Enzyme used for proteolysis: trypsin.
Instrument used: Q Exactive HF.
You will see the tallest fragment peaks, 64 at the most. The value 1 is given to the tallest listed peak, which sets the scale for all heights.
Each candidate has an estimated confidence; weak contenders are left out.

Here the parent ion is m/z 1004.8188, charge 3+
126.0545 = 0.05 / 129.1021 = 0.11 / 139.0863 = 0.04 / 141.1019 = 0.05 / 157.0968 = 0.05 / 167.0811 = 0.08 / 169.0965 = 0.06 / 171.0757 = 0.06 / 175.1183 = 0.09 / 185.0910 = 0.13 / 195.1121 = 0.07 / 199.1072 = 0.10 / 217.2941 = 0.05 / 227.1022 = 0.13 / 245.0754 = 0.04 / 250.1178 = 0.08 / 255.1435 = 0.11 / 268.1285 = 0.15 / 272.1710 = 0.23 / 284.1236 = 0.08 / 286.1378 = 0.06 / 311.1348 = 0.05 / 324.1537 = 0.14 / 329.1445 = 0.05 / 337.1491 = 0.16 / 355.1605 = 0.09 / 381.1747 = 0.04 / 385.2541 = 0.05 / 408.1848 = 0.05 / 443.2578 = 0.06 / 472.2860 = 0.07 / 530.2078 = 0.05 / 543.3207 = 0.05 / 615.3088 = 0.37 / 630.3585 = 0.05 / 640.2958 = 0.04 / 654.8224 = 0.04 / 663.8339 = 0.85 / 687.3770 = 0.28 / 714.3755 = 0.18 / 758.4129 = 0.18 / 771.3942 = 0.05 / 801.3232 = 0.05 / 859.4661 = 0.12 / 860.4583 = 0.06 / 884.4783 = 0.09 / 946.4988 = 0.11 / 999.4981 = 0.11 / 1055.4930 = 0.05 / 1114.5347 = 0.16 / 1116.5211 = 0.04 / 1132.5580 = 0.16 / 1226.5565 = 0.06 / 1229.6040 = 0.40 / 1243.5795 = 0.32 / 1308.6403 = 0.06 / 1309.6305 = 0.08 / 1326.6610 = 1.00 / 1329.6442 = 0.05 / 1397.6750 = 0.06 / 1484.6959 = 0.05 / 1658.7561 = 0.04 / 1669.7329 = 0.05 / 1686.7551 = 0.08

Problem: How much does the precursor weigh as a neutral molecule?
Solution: M = (m/z − 1.00728) × 3 = 3011.435 Da.

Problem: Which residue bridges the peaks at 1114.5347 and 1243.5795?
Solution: The observed gap, 129.0448, agrees with the residue mass of glutamate (E), 129.0426.

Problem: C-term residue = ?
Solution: Arginine (R).

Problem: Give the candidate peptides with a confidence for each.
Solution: KSNIGDVGLDDEPSTSAPPEGSTAGSASLPR [high, 99%]

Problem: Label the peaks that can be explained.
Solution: VG-CO internal (129.1021), AP-CO internal (141.1019), VG internal (157.0968), PS-H2O internal (167.0811), AP internal (169.0965), y1 (175.1183), PS internal (185.0910), PP internal (195.1121), b2-NH3 (199.1072), EP internal (227.1022), DE internal (245.0754), y2-NH3 (255.1435), y2 (272.1710), PEG internal (284.1236), IGD internal (286.1378), PPE internal (324.1537), GDVG internal (329.1445), PPEG internal (381.1747), y3 (385.2541), b4 (443.2578), y4 (472.2860), y5 (543.3207), b6 (615.3088), y6 (630.3585), y14-H2O^2 (654.8224), y14^2 (663.8339), y7 (687.3770), b7 (714.3755), y8 (758.4129), b8 (771.3942), y9 (859.4661), b9 (884.4783), y10 (946.4988), b10 (999.4981), b11 (1114.5347), y12 (1132.5580), b12-NH3 (1226.5565), y13 (1229.6040), b12 (1243.5795), y14-H2O (1308.6403), y14-NH3 (1309.6305), y14 (1326.6610), b17-NH3 (1669.7329), b17 (1686.7551)

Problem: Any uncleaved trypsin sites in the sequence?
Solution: Cleavage was missed after K1, for a total of 1.